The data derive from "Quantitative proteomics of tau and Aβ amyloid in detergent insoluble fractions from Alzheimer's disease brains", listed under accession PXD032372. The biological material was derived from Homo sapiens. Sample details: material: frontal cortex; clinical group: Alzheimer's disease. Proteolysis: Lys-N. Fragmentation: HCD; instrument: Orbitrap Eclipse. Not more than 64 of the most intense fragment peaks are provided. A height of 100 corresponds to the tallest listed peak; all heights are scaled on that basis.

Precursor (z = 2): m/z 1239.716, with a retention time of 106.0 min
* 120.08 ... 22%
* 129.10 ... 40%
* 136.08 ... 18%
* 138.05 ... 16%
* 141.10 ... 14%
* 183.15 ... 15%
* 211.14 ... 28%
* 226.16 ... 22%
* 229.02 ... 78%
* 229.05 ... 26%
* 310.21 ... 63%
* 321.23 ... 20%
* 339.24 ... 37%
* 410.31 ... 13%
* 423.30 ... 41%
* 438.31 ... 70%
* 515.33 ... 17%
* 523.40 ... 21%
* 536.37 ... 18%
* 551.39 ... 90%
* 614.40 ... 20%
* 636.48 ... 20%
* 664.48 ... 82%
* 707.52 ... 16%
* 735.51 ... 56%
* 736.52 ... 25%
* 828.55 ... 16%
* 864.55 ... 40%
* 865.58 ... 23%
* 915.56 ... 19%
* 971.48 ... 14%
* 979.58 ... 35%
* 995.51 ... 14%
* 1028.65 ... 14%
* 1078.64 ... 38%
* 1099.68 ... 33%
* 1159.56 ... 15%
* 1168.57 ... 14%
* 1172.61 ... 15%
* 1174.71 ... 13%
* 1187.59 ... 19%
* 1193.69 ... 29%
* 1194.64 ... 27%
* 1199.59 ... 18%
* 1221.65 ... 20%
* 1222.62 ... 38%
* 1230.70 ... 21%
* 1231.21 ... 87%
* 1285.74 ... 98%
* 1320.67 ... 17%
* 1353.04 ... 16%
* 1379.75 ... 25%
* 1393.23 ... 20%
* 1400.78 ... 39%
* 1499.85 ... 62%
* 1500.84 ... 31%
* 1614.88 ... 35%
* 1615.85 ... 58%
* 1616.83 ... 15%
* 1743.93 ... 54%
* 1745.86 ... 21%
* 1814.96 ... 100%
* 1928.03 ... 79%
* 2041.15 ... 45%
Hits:
1. KPLVIIAEDVDGEALSTLVLNRL [99%]
Molecular formula: C111H192N28O35
Intensity explained: 69%
Backbone bonds with an ion: 15 of 22
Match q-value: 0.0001
Protein: 60 kDa heat shock protein, mitochondrial (HSPD1, P10809)
Position in protein: 269-291
Order not fixed by the main ion series: K1-P2, G12-E13, S16-L18, L20-L23
Annotated peaks: 183.15: int. PL-CO; 211.14: int. PL; 226.16: b2+; 310.21: int. PLV; 321.23: b3-H2O+; 339.24: b3+; 410.31: a4+; 423.30: int. PLVI; 438.31: b4+; 515.33: y4+; 523.40: a5+; 551.39: b5+; 614.40: y5+; 636.48: a6+; 664.48: b6+; 707.52: a7+; 735.51: b7+; 864.55: b8+; 915.56: y8+; 979.58: b9+; 1028.65: y9+; 1078.64: b10+; 1099.68: y10+; 1193.69: b11+; 1230.70: p-H2O++; 1231.21: p-NH3++; 1285.74: y12+; 1379.75: b13+; 1400.78: y13+; 1499.85: y14+; 1614.88: y15+; 1743.93: y16+; 1814.96: y17+; 1928.03: y18+; 2041.15: y19+